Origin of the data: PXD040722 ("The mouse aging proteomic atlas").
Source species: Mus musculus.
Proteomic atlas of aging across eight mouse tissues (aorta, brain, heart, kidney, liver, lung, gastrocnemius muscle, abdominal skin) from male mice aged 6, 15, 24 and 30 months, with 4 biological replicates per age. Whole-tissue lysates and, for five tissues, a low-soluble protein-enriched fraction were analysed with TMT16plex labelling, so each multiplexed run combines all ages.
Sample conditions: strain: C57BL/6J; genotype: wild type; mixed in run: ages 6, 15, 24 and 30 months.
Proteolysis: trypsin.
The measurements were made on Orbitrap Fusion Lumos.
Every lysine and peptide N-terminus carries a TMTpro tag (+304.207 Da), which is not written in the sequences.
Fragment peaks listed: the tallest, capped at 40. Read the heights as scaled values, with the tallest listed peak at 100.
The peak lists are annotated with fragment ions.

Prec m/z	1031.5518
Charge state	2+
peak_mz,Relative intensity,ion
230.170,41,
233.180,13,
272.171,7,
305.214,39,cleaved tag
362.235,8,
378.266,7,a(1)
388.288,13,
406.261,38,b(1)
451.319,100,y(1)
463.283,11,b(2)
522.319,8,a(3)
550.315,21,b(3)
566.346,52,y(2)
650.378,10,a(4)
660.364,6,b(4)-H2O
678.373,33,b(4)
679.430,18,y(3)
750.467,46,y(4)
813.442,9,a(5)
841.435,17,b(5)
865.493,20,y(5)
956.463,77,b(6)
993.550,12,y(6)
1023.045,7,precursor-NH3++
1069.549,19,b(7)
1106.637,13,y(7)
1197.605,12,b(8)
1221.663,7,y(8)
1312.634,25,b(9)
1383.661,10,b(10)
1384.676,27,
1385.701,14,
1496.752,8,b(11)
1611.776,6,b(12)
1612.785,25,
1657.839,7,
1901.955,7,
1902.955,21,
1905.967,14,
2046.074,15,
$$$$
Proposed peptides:
1. TGSQYDIQDAIDK, high
Mods: only the fixed ones
Formula: C77[13C]14H146N18[15N]4O31
Theoretical neutral mass: 2061.0875 Da
Error: +0.7 ppm
Share of listed intensity explained: 75%
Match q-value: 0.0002
Precursor neutral mass: 2061.089 Da
Order not shown by the fragments: none